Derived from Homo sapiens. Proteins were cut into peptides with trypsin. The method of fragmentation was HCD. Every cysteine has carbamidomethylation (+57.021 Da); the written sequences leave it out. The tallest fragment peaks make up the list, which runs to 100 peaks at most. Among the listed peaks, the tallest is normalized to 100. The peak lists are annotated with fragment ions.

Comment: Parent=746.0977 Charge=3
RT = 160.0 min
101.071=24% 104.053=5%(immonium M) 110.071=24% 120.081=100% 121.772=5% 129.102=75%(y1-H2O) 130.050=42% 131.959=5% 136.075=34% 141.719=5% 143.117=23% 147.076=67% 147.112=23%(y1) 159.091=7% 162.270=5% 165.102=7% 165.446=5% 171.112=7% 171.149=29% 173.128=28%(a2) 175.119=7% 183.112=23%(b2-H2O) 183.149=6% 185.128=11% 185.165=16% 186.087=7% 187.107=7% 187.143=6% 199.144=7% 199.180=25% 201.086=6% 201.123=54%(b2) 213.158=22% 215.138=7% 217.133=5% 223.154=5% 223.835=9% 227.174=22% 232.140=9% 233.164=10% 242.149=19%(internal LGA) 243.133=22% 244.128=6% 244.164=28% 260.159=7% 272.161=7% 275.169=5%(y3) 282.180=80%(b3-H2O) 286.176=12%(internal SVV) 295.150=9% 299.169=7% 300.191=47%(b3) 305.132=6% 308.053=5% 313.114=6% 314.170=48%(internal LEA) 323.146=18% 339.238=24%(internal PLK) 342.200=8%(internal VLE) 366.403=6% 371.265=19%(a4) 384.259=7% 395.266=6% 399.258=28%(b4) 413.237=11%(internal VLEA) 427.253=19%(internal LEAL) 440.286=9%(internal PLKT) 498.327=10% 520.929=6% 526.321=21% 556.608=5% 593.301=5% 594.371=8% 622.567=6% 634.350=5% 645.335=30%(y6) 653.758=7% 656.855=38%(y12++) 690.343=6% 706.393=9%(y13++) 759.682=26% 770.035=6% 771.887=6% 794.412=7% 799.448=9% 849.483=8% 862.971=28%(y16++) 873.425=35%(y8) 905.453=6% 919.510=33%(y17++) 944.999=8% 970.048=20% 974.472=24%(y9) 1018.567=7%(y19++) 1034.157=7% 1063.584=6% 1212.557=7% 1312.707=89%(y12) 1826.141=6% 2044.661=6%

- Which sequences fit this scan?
  LSVVLEALVPLKTPMPCLGAK - 99%

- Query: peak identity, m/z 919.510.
  That's y17++ at m/z 919.510, in other words the last 17 residues (LEALVPLKTPMPCLGAK), charge 2+.

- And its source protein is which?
  Coiled-coil domain-containing protein 71 (CCDC71, Q8IV32), residues 175 to 195.